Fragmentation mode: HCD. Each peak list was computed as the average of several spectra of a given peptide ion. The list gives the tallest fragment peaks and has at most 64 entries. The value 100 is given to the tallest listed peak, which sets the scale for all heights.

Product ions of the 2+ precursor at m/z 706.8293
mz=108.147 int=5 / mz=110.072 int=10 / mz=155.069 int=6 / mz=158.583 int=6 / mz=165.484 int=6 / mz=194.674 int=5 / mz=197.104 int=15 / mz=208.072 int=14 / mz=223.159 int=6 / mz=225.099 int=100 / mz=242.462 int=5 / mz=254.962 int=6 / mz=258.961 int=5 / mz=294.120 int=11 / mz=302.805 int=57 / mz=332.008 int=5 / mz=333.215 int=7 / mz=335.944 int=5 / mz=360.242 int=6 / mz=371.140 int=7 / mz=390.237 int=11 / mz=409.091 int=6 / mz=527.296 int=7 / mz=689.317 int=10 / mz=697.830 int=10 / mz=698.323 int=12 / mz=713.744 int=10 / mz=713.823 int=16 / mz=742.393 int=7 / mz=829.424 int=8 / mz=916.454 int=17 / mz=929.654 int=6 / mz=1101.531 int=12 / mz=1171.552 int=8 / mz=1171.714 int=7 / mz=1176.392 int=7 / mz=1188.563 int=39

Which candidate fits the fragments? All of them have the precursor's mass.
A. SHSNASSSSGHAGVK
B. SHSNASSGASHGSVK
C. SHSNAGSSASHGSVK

B. Matched b and y fragment ions: 6 for A, 9 for B and 7 for C.

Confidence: very strong
Matched peaks:
  333.22 y3 +SVK
  390.24 y4 +G
  527.30 y5 +H
  742.39 y8 +GAS
  829.42 y9 +S
  916.45 y10 +S
  1101.53 y12 +NA
  1188.56 y13 +S
  225.10 b2 +SH
  294.12 b3-H2O
  197.10 a2
  697.83 parent-H2O++
  698.32 parent-NH3++
  110.07 immonium H